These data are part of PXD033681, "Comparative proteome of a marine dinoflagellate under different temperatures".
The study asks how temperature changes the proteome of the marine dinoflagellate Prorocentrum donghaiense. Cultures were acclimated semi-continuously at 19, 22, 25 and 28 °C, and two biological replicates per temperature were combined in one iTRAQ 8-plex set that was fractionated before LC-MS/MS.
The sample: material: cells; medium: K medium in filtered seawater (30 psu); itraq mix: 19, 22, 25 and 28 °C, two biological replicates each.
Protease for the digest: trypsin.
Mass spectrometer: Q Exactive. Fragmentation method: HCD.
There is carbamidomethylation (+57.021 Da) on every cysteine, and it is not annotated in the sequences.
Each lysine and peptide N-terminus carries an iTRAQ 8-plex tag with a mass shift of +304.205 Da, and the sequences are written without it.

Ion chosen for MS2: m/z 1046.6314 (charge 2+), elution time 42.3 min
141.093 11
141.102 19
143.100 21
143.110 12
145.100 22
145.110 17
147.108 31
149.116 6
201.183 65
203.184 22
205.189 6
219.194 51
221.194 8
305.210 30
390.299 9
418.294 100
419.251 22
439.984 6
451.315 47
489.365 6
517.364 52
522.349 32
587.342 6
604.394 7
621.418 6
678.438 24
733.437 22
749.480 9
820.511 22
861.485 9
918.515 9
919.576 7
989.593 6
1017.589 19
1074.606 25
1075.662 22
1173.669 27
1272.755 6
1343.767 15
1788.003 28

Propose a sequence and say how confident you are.
LVSEQGVGVVAAGVAK 0.99

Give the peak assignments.
m/z 451.315: y1
m/z 522.349: y2
m/z 621.418: y3
m/z 678.438: y4
m/z 749.480: y5
m/z 820.511: y6
m/z 919.576: y7
m/z 1075.662: y9
m/z 418.294: b1
m/z 517.364: b2
m/z 604.394: b3
m/z 733.437: b4
m/z 861.485: b5
m/z 918.515: b6
m/z 1017.589: b7
m/z 1074.606: b8
m/z 1173.669: b9
m/z 1272.755: b10
m/z 1343.767: b11
m/z 390.299: a1
m/z 489.365: a2
m/z 989.593: a7
m/z 305.210: cleaved tag

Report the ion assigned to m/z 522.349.
m/z 522.349, ion y2, the last 2 residues (AK), charge 1+.

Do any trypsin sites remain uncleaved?
Missed sites: 0.

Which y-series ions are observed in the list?
y1, y2, y3, y4, y5, y6, y7 and y9.

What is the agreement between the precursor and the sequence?
The m/z should be 1046.6329 in theory, so the error is -1.5 ppm.